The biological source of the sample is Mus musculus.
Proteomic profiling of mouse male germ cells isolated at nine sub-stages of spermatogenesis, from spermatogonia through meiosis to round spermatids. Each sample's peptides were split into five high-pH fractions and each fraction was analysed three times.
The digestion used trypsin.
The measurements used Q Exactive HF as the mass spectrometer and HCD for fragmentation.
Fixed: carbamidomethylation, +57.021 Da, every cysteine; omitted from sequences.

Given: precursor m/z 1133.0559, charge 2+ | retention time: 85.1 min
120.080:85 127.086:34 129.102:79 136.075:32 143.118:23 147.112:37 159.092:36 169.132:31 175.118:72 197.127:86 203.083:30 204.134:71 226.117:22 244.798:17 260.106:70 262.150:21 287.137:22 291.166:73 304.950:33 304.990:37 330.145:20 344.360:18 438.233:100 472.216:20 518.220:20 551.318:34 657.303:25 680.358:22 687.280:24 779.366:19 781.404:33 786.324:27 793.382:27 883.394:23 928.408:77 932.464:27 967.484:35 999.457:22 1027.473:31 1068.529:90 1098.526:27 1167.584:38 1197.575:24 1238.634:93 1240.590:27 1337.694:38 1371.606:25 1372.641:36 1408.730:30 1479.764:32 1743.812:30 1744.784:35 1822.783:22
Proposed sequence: VPMGSGQEAAVAVTWTEIFSGK
Certainty: firm, 99%
Next best: none in contention
Modifications: none
Intensity explained: 63%
Bond coverage: 17 of 21
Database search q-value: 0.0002
From protein: Tyrosine-protein phosphatase non-receptor type 23 (Ptpn23, Q6PB44)
Residues: 82-103
Residues the ladder does not order: V1-P2, M3-S5, G6-Q7
Peak annotations: Imm-F at 120.080, y1-H2O at 129.102, y1 at 147.112, Imm-W at 159.092, a2 at 169.132, b2 at 197.127, y2 at 204.134, y3 at 291.166, y4 at 438.233, b5 at 472.216, internal-TWTE at 518.220, y5 at 551.318, b7 at 657.303, y6 at 680.358, y7 at 781.404, b10 at 928.408, y18-NH3²⁺ at 932.464, y8 at 967.484, b11 at 1027.473, y9 at 1068.529, b12 at 1098.526, y10 at 1167.584, b13 at 1197.575, y11 at 1238.634, y12 at 1337.694, y13 at 1408.730, y14 at 1479.764